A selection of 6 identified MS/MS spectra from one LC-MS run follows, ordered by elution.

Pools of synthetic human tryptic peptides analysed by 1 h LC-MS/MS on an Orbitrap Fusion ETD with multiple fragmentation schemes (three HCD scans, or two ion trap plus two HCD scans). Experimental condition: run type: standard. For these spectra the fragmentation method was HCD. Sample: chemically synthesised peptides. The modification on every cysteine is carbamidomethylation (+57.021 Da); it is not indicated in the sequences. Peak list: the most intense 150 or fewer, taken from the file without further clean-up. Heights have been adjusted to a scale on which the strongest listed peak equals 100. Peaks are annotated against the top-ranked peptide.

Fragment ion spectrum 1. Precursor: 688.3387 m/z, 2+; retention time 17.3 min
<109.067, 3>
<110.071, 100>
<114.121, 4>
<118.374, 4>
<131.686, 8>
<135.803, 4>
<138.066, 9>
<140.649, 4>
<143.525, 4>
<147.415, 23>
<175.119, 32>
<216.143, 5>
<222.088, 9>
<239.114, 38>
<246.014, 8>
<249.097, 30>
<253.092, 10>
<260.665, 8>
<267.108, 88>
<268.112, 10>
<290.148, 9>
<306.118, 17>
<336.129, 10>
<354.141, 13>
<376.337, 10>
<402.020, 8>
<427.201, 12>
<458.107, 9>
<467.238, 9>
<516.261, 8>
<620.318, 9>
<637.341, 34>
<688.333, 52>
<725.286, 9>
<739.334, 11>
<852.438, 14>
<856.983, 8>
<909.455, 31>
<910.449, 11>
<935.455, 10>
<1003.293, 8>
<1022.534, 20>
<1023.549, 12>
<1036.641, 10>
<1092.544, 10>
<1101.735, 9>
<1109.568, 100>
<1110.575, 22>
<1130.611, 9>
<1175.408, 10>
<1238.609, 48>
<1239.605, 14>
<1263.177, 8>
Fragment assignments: 110.071: immonium H | 1109.568: y10 | 267.108: b2 | 1238.609: y11 | 239.114: a2 | 637.341: y5 | 175.119: y1 | 909.455: y8 | 249.097: b2-H2O | 1110.575: y10 M+1 | 1022.534: y9 | 852.438: y7 | 1239.605: y11 M+1 | 354.141: b3 | 427.201: y3 | 739.334: b7 | 253.092: HD internal | 336.129: b3-H2O | 268.112: b2 M+1 | 1092.544: y10-NH3 | 620.318: y5-NH3 | 290.148: y2
Sequence: HESLGSQPLHDR
ID confidence: 0.99

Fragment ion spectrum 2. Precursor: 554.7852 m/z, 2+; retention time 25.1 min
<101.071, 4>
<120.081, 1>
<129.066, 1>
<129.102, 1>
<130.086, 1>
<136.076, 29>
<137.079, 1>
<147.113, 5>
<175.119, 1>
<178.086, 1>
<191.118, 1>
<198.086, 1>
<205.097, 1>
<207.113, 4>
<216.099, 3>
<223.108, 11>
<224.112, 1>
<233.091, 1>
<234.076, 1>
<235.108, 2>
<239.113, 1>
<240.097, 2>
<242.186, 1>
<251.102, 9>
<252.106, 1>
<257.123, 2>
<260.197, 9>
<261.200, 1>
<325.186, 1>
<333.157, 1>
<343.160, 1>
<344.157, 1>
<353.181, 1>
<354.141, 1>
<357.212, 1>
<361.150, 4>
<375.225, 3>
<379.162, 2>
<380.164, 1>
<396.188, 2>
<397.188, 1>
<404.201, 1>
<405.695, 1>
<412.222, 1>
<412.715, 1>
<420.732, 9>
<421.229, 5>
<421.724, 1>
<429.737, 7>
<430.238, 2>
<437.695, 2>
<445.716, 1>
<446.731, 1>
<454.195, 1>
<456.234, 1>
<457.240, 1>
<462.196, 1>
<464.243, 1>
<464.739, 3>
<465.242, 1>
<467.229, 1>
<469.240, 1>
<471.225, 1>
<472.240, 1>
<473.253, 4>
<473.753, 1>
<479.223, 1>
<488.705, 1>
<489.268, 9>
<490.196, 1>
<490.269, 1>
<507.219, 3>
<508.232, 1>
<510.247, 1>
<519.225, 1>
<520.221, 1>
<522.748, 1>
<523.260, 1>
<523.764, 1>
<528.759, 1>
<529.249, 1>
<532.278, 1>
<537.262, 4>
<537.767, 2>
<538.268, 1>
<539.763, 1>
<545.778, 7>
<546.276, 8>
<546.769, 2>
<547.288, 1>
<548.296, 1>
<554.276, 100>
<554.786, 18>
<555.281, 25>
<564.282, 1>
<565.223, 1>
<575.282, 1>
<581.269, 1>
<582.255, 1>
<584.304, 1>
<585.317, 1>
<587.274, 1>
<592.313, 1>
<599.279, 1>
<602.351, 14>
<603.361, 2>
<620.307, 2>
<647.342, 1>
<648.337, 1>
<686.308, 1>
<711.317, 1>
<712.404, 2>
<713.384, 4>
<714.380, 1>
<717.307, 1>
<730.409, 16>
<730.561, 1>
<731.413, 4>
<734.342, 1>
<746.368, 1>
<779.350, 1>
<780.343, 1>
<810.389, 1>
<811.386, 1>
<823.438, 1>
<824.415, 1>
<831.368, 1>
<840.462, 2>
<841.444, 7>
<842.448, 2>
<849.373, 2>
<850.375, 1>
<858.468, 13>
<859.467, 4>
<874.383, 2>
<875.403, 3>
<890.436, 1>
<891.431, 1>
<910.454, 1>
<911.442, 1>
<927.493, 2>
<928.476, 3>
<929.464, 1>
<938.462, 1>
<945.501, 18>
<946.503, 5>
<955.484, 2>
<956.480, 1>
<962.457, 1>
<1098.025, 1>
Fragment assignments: 136.076: immonium Y | 554.786: precursor^2 | 945.501: y8 | 730.409: y6 | 602.351: y5 | 858.468: y7 | 223.108: a2 | 260.197: y2 | 251.102: b2 | 420.732: y7-H2O^2 | 489.268: y4 | 546.276: precursor-NH3^2 | 429.737: y7^2 | 545.778: precursor-H2O^2 | 841.444: y7-NH3 | 946.503: y8 M+1 | 147.113: y1 | 713.384: y6-NH3 | 859.467: y7 M+1 | 731.413: y6 M+1 | 473.253: y8^2 | 361.150: b3-H2O | 101.071: immonium Q | 464.739: y8-NH3^2 | 216.099: SQ internal | 507.219: b4 | 375.225: y3 | 928.476: y8-NH3 | 927.493: y8-H2O | 620.307: b5 | 379.162: b3 | 842.448: y7-NH3 M+1 | 430.238: y7^2 M+1 | 712.404: y6-H2O | 840.462: y7-H2O | 849.373: b7 | 257.123: QQ internal | 129.102: y1-H2O | 490.269: y4 M+1 | 344.157: SQQ internal | 473.753: y8^2 M+1 | 137.079: immonium Y M+1 | 130.086: y1-NH3 | 457.240: SQQL internal | 472.240: y4-NH3 | 465.242: y8-NH3^2 M+1 | 490.196: b4-NH3 | 233.091: b2-H2O | 224.112: a2 M+1 | 242.186: y2-H2O | 252.106: b2 M+1 | 734.342: b6 | 261.200: y2 M+1 | 380.164: b3 M+1 | 850.375: b7 M+1 | 962.457: b8 | 831.368: b7-H2O | 479.223: a4 | 357.212: y3-H2O | 198.086: SQ-H2O internal | 343.160: LND internal | 592.313: a5
Sequence: YSQQLNDLK
ID confidence: 0.99

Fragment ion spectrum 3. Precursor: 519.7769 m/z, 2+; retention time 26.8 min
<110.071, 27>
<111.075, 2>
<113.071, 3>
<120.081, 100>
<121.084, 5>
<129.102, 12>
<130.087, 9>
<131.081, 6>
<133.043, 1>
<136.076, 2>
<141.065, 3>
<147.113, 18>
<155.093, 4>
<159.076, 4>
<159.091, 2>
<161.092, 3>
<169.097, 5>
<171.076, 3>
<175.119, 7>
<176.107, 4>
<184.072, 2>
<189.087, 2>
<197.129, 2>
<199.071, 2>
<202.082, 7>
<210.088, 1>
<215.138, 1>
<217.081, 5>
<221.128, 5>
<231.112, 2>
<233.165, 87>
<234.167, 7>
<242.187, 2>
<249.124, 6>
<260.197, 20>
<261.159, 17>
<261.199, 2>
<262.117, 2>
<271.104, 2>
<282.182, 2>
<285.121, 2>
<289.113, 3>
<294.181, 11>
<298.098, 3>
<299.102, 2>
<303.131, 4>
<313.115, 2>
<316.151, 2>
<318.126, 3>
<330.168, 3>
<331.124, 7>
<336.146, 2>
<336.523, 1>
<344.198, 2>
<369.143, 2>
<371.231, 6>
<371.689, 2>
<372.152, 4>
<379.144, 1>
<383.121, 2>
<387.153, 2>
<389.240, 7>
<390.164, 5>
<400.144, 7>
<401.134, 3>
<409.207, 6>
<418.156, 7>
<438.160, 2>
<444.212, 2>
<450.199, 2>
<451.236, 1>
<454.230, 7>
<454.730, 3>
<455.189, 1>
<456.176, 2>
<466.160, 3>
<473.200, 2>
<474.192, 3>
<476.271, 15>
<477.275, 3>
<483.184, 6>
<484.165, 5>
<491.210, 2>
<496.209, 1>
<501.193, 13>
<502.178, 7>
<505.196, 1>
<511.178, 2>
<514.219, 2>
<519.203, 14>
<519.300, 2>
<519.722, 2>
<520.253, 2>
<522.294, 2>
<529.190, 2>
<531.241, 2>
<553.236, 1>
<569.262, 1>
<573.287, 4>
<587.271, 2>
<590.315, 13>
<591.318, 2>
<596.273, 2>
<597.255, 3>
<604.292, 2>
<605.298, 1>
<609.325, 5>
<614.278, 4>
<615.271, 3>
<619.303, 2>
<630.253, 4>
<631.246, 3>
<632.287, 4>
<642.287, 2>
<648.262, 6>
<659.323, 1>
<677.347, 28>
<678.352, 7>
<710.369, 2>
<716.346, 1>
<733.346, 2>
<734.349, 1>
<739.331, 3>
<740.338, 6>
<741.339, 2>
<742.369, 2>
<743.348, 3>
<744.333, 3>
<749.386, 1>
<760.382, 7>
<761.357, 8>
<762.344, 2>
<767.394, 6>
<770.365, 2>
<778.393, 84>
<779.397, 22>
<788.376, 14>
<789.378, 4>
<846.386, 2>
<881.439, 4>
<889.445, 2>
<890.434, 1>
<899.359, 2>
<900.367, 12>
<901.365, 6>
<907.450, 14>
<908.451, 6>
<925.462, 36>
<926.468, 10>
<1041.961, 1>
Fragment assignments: 120.081: immonium F | 233.165: a2 | 778.393: y7 | 925.462: y8 | 677.347: y6 | 779.397: y7 M+1 | 260.197: y2 | 147.113: y1 | 261.159: b2 | 476.271: y4 | 907.450: y8-H2O | 590.315: y5 | 129.102: y1-H2O | 926.468: y8 M+1 | 130.087: y1-NH3 | 418.156: SNSE internal | 760.382: y7-H2O | 331.124: NSE internal | 454.230: y8-H2O^2 | 389.240: y3 | 202.082: SN internal | 678.352: y6 M+1 | 234.167: a2 M+1 | 908.451: y8-H2O M+1 | 371.231: y3-H2O | 249.124: FT internal | 217.081: SE internal | 221.128: FT-CO internal | 121.084: immonium F M+1 | 390.164: TSNS internal | 573.287: y5-NH3 | 303.131: TSN internal | 454.730: y8-H2O^2 M+1 | 330.168: y6-H2O^2 | 289.113: SNS internal | 171.076: TS-H2O internal | 477.275: y4 M+1 | 161.092: TS-CO internal | 313.115: NSE-H2O internal | 285.121: TSN-H2O internal | 189.087: TS internal | 591.318: y5 M+1 | 444.212: NSEI internal | 271.104: SNS-H2O internal | 242.187: y2-H2O | 231.112: FT-H2O internal | 344.198: b3-H2O | 199.071: SE-H2O internal | 261.199: y2 M+1 | 184.072: SN-H2O internal | 450.199: FTSN internal
Sequence: IFTSNSEIK
ID confidence: 0.99

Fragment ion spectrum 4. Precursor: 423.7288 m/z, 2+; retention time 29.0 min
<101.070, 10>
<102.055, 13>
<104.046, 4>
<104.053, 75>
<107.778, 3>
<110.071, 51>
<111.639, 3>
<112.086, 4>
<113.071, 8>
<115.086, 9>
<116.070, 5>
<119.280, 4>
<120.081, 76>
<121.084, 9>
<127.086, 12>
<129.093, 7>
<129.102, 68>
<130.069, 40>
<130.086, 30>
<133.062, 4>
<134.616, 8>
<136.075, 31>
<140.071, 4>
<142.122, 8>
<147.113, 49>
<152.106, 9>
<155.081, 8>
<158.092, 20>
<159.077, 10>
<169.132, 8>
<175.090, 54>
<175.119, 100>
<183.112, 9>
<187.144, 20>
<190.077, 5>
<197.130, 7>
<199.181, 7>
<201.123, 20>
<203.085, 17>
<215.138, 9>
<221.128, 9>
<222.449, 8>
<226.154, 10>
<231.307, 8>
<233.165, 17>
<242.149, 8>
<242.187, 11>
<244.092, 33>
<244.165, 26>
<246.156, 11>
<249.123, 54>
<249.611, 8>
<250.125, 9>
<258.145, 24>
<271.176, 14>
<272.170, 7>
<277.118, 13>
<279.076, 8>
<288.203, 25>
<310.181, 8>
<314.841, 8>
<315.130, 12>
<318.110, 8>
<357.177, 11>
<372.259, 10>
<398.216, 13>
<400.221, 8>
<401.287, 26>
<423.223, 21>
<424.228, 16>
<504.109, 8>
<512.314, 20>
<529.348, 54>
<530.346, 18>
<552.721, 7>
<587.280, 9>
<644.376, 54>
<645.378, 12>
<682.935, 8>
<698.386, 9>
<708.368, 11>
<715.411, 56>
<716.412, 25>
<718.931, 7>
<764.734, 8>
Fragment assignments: 175.119: y1 | 104.053: immonium M | 715.411: y6 | 529.348: y4 | 175.090: a2 | 644.376: y5 | 401.287: y3 | 288.203: y2 | 716.412: y6 M+1 | 512.314: y4-NH3 | 158.092: y1-NH3 | 530.346: y4 M+1 | 203.085: b2 | 271.176: y2-NH3 | 315.130: ADQ internal | 645.378: y5 M+1 | 357.177: DQL internal | 101.070: immonium Q | 698.386: y6-NH3 | 318.110: b3 | 112.086: immonium R-NH3
Sequence: MADQLLR
ID confidence: 0.99

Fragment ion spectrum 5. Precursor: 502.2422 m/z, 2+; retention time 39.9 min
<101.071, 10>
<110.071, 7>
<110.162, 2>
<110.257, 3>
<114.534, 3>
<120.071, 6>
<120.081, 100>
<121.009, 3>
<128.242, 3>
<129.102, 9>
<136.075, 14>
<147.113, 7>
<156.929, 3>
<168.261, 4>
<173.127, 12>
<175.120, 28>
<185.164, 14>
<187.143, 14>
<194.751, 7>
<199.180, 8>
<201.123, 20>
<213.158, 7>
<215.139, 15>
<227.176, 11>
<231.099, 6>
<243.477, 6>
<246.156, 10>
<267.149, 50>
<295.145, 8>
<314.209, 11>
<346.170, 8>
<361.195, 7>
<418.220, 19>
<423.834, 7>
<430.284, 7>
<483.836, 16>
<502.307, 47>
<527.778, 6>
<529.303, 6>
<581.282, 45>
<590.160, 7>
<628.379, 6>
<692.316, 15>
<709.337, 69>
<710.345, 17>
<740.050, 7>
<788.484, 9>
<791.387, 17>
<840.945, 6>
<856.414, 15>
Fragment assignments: 120.081: immonium F | 709.337: y5 | 267.149: a2 | 581.282: y4 | 175.120: y1 | 418.220: y3 | 710.345: y5 M+1 | 856.414: y6 | 692.316: y5-NH3 | 136.075: immonium Y | 101.071: immonium Q | 295.145: b2 | 361.195: y2
Sequence: FFQYGWR
ID confidence: 0.99

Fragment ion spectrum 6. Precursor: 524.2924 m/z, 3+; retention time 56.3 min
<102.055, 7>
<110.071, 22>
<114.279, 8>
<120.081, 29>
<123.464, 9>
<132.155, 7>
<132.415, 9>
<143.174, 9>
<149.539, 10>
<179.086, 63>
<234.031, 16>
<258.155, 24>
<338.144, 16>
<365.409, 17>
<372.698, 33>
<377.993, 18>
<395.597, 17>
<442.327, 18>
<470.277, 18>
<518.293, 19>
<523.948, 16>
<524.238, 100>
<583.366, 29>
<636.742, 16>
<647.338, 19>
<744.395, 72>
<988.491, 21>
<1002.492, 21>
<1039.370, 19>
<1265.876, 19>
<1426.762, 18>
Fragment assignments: 744.395: y6 | 372.698: y6^2 | 120.081: immonium F | 583.366: b5 | 258.155: a2 | 518.293: y4 | 647.338: y5 | 470.277: b4 | 102.055: immonium E
Sequence: VWALLPFPEELTR
ID confidence: 0.90